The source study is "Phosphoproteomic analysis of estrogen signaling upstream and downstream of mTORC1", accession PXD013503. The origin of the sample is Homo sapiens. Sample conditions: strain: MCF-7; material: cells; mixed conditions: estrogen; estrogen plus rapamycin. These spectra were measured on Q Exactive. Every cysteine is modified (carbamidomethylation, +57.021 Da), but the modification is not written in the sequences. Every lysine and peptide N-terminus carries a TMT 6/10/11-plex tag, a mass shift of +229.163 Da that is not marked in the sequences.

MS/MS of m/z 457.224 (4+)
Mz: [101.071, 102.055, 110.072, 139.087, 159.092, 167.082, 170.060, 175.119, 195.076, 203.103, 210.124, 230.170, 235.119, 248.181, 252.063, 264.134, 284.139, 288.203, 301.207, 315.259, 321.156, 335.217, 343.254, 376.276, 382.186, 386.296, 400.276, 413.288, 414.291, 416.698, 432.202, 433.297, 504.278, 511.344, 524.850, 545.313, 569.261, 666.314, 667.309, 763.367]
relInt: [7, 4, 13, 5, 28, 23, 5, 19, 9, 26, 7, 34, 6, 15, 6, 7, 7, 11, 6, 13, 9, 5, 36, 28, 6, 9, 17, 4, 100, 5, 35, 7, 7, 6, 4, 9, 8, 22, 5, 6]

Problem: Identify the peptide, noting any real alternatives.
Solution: {"LAPWQAS[Phospho]PPHPCR": 0.99}

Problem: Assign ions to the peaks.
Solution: 101.071 is imm. Q, 110.072 is imm. H, 159.092 is imm. W, 175.119 is y1, 230.170 is intact tag, 235.119 is int PH, 284.139 is int PW, 315.259 is a1, 343.254 is b1, 382.186 is y6++, 386.296 is a2, 414.291 is b2, 416.698 is y7-H3PO4++, 432.202 is y3, 511.344 is b3, 569.261 is y4, 666.314 is y5, 667.309 is y5 M+1, 763.367 is y6

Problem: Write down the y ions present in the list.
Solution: y1, y3, y4, y5 and y6.

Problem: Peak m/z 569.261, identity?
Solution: m/z 569.261 is assigned as y4, that is, the last 4 residues (HPCR), charge 1+.

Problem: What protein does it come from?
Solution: Structure-specific endonuclease subunit SLX4 (SLX4, Q8IY92), residues 1022 to 1034.

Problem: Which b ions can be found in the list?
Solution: b1, b2 and b3.